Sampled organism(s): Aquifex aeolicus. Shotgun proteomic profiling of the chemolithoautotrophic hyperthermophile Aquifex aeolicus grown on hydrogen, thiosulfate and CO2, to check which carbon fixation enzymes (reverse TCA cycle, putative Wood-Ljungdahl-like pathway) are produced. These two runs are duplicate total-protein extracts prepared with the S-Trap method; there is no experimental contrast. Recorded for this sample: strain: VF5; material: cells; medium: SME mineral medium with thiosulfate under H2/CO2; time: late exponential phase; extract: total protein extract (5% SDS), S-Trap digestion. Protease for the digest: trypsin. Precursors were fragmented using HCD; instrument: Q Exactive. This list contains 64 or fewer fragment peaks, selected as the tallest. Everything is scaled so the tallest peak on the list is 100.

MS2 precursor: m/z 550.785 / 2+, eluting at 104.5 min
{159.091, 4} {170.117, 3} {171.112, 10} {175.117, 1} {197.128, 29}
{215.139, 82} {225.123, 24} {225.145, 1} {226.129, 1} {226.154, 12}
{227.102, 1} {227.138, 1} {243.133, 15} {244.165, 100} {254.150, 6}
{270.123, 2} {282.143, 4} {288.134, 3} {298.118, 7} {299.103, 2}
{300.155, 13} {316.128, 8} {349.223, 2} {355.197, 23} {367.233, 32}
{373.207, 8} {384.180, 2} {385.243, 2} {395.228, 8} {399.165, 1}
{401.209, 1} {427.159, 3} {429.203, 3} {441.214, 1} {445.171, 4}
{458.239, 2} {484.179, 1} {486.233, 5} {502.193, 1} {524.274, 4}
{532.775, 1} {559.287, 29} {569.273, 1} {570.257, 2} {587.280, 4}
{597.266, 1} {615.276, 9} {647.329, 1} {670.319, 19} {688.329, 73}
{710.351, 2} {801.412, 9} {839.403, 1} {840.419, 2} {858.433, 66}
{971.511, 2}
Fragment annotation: 244.165 [y_2 +PK] | 373.207 [y_3 +E] | 559.287 [y_4 +W] | 688.329 [y_5 +E] | 801.412 [y_6 +I] | 401.209 [y_6^2] | 858.433 [y_7 +G] | 971.511 [y_8 +L] | 243.133 [b_2 +EL] | 300.155 [b_3 +G] | 226.154 [y_2-H2O] | 227.138 [y_2-NH3] | 355.197 [y_3-H2O] | 670.319 [y_5-H2O] | 840.419 [y_7-H2O] | 225.123 [b_2-H2O] | 282.143 [b_3-H2O] | 395.228 [b_4-H2O] | 524.274 [b_5-H2O] | 710.351 [b_6-H2O] | 215.139 [a_2] | 171.112 [internal-LG] | 227.102 [internal-EP] | 288.134 [internal-EW-CO] | 298.118 [internal-EW-H2O] | 316.128 [internal-EW] | 427.159 [internal-EWE-H2O] | 445.171 [internal-EWE] | 486.233 [internal-GIEW] | 159.091 [immonium W] | 226.129 [b_2-H2O iso1]
Best match: ELGIEWEPK - 99%
Theoretical neutral mass: 1099.5550 Da | Explained intensity: 83% | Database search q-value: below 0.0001 | Source protein: 2-oxoglutarate:ferredoxin oxidoreductase (aq_1166, O67228) | Location: 196-204 | Protein's organism: Aquifex aeolicus